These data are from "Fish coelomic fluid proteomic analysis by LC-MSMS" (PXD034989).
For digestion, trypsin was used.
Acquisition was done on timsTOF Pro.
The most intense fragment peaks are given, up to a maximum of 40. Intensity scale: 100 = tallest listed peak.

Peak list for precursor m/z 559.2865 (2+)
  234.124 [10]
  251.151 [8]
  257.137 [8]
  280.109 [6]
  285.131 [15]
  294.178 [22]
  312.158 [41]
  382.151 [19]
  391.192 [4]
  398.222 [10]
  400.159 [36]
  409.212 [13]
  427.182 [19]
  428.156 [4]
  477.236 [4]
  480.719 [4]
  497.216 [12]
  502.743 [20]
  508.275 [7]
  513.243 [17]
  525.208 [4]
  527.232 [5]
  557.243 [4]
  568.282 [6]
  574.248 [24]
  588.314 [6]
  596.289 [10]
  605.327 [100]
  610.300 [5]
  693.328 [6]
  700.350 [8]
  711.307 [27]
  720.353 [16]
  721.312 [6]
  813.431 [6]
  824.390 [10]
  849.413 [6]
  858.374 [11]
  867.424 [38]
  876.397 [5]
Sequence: IHFDPVDFK
Match probability: 99%
Close rivals: none close
Mods: none; Chemical formula: C54H76N12O14; Explained intensity: 63%; Bonds covered: 7 of 8; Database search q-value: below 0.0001; Protein match: Plexin-C1-like (LOC113063164, A0A6P6M069); Location: 368-376; Precursor neutral mass: 1116.558 Da
Peak assignments: b2+ (251.151), internal HF-CO (257.137), internal HF (285.131), y2+ (294.178), y3-H2O+ (391.192), b3+ (398.222), internal HFD (400.159), y3+ (409.212), internal DPVD (427.182), internal HFDP (497.216), y8++ (502.743), y4+ (508.275), b4+ (513.243), y5+ (605.327), b5+ (610.300), y6+ (720.353), b7+ (824.390), y7-H2O+ (849.413), y7+ (867.424)